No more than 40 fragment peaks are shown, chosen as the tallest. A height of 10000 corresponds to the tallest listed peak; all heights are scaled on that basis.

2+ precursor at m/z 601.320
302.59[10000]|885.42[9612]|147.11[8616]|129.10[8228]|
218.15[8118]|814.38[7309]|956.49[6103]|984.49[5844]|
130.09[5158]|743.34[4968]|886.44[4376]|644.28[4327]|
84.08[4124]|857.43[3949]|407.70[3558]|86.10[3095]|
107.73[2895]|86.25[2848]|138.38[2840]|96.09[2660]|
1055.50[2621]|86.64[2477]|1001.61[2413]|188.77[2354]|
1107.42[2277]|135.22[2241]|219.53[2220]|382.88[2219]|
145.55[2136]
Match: RGEWDVAAVAK
Estimated confidence: high
Modified residues: none | Theoretical neutral mass: 1200.6251 Da | Intensity explained: 62% | Observed mass: 1200.625 Da | Order not fixed by the main ion series: R1-D5
Matched peaks: [(147.11, "y1"), (218.15, "y2"), (644.28, "b5"), (743.34, "b6"), (814.38, "b7"), (407.70, "b7^2"), (885.42, "b8"), (984.49, "b9"), (129.10, "y1-18"), (130.09, "y1-17"), (857.43, "a8"), (956.49, "a9"), (84.08, "immonium K-17")]

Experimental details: The biological material was derived from Aspergillus brasiliensis CBS 101740. Proteins were subjected to digestion with trypsin. MS used: Q Exactive HF.